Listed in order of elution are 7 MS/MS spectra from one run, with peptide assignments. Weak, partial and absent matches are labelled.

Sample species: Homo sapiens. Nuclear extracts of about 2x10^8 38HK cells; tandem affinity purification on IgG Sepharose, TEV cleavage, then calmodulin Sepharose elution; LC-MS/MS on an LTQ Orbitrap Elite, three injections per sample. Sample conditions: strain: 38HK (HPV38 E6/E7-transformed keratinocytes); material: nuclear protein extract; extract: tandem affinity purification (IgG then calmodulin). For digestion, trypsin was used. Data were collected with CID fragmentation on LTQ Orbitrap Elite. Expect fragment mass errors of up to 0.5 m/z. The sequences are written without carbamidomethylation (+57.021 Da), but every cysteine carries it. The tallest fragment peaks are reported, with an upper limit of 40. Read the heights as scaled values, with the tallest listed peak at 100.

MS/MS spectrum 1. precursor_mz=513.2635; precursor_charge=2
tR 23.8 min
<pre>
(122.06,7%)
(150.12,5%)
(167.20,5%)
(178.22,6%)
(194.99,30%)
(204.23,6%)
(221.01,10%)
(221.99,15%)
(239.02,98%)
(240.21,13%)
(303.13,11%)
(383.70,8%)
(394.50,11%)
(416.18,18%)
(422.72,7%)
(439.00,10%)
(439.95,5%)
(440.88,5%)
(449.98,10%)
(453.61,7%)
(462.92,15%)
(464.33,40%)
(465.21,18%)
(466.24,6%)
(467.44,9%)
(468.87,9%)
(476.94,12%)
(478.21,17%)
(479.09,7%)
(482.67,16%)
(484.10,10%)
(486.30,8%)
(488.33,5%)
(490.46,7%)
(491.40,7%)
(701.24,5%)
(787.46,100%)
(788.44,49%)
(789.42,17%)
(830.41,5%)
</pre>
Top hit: THPNCIVGK
Chance of being right: 0.99
Calculated mass: 1024.5124 Da; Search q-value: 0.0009; Source protein: 1-phosphatidylinositol 3-phosphate 5-kinase (PIKFYVE, Q9Y2I7); Protein positions: 380-388
Peak assignments:
m/z 204.23: y2
m/z 221.01: b2-H2O
m/z 221.99: b2-NH3
m/z 239.02: b2
m/z 303.13: y3
m/z 416.18: y4
m/z 462.92: y8++
m/z 787.46: y7
m/z 788.44: y7 isotope

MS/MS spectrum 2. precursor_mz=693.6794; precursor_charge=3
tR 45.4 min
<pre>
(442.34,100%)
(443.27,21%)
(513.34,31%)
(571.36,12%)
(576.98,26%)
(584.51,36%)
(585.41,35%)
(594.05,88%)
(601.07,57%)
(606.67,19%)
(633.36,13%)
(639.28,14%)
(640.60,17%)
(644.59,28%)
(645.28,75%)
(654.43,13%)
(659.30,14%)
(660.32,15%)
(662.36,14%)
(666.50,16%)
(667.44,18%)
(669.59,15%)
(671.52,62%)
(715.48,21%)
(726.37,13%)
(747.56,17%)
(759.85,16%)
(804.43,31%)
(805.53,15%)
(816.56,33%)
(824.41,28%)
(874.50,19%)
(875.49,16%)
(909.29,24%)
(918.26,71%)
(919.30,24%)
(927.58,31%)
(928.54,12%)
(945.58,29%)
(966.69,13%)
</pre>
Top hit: FPSTGVDTM[Oxidation]PYWNLLPPK
Chance of being right: 0.30
Peak assignments:
m/z 571.36: b6-H2O
m/z 606.67: b11++
m/z 804.43: b14-H2O++
m/z 824.41: y14++
m/z 874.50: y15++
m/z 918.26: y16++ or b16++
m/z 966.69: y17++

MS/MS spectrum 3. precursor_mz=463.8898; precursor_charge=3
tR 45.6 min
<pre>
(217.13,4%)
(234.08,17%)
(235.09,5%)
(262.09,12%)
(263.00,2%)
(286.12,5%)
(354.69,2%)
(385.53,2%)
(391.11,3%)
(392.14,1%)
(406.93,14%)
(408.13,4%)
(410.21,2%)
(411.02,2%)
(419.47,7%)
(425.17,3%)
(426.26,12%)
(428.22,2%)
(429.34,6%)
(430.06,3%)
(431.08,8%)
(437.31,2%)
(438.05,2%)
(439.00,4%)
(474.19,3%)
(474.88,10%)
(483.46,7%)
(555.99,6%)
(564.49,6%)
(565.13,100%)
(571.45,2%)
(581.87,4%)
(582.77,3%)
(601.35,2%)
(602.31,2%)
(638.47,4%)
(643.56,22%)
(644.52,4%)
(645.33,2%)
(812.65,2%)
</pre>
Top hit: NFYQEHPDLAR
Chance of being right: 0.98
Calculated mass: 1388.6473 Da; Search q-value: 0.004; Source protein: Probable ATP-dependent RNA helicase DDX5 (DDX5, P17844); Protein positions: 57-67
Peak assignments:
m/z 234.08: a2
m/z 262.09: b2
m/z 286.12: y5++
m/z 419.47: y7++
m/z 425.17: b3
m/z 426.26: y10+++
m/z 483.46: y8++
m/z 565.13: y9++
m/z 571.45: y5
m/z 638.47: y10++

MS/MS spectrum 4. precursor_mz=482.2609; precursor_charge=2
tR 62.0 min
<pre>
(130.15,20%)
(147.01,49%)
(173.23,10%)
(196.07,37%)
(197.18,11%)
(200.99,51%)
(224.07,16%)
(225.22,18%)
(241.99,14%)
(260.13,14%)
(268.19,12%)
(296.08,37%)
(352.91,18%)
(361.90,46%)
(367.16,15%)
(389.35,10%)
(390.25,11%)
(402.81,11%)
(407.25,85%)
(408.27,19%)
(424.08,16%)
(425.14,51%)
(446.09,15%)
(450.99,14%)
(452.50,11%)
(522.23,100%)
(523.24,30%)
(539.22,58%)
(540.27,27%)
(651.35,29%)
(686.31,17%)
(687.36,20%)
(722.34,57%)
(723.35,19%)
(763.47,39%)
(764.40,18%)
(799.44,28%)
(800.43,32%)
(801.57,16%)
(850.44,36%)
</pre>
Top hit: QLAEDFLK
Chance of being right: 0.95
Calculated mass: 962.5073 Da; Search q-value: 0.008; Source protein: Probable ATP-dependent RNA helicase DDX5 (DDX5, P17844); Protein positions: 288-295
Peak assignments:
m/z 130.15: y1-NH3
m/z 147.01: y1
m/z 224.07: b2-H2O
m/z 225.22: b2-NH3
m/z 241.99: b2
m/z 260.13: y2
m/z 296.08: b3-NH3
m/z 361.90: y6++
m/z 390.25: y3-NH3
m/z 407.25: y3
m/z 408.27: y3 isotope
m/z 425.14: b4-NH3
m/z 522.23: y4
m/z 523.24: y4 isotope
m/z 539.22: b5-H2O
m/z 540.27: b5-H2O isotope
m/z 651.35: y5
m/z 686.31: b6-H2O
m/z 687.36: b6-NH3
m/z 722.34: y6
m/z 723.35: y6 isotope
m/z 799.44: b7-H2O

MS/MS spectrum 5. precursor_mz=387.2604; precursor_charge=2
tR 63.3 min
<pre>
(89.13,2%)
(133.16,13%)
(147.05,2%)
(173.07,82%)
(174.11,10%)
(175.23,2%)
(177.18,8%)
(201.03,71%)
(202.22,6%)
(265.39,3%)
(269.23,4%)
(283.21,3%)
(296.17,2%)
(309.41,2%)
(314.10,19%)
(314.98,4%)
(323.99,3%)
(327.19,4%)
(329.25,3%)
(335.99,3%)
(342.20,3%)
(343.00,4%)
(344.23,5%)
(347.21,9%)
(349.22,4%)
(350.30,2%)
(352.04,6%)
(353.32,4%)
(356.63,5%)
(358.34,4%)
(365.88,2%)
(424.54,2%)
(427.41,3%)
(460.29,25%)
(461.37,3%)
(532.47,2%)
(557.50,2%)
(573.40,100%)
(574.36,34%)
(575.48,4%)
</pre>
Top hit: unidentified

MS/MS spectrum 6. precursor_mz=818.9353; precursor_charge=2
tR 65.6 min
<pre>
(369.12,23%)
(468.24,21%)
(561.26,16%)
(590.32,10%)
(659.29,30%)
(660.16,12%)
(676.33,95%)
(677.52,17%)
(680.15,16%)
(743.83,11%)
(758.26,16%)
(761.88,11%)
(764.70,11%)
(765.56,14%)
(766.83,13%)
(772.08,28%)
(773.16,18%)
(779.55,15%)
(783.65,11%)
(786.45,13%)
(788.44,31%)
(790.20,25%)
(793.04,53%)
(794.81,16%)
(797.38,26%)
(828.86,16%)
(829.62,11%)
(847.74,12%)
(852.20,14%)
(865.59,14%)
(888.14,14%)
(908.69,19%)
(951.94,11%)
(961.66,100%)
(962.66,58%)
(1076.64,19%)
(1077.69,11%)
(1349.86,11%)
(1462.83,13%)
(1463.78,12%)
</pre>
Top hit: RTSSEDNLYLAVLR
Chance of being right: 0.90
Calculated mass: 1635.8580 Da; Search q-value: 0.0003; Source protein: Isoform 4 of Plectin (PLEC, Q15149-4); Protein positions: 18-31
Peak assignments:
m/z 561.26: b5
m/z 590.32: b10++
m/z 659.29: b6-NH3
m/z 660.16: b6-NH3 isotope
m/z 676.33: b6
m/z 677.52: b6 isotope
m/z 961.66: y8
m/z 962.66: y8 isotope
m/z 1076.64: y9
m/z 1077.69: y9 isotope
m/z 1462.83: b13

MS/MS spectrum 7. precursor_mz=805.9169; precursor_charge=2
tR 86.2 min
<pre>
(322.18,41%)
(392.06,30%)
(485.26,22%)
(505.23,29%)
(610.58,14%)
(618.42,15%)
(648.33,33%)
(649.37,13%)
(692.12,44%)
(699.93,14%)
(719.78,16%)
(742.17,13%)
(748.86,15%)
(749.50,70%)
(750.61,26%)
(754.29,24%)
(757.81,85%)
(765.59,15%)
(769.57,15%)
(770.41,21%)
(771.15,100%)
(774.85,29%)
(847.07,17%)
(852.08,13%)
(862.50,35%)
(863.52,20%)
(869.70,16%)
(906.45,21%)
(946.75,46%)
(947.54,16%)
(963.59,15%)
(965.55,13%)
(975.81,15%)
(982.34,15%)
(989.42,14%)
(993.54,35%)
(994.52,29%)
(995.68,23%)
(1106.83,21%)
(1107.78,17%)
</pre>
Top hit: DLYLLMLTYSNHK
Chance of being right: 0.99
Calculated mass: 1609.8174 Da; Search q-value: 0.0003; Source protein: 1-phosphatidylinositol 4,5-bisphosphate phosphodiesterase eta-2 (PLCH2, O75038); Protein positions: 243-255
Peak assignments:
m/z 392.06: b3
m/z 485.26: y4
m/z 505.23: b4
m/z 610.58: y10++
m/z 618.42: b5
m/z 648.33: y5
m/z 649.37: y5 isotope
m/z 692.12: y11++
m/z 749.50: y6 or b6
m/z 862.50: y7
m/z 863.52: y7 isotope
m/z 963.59: b8
m/z 993.54: y8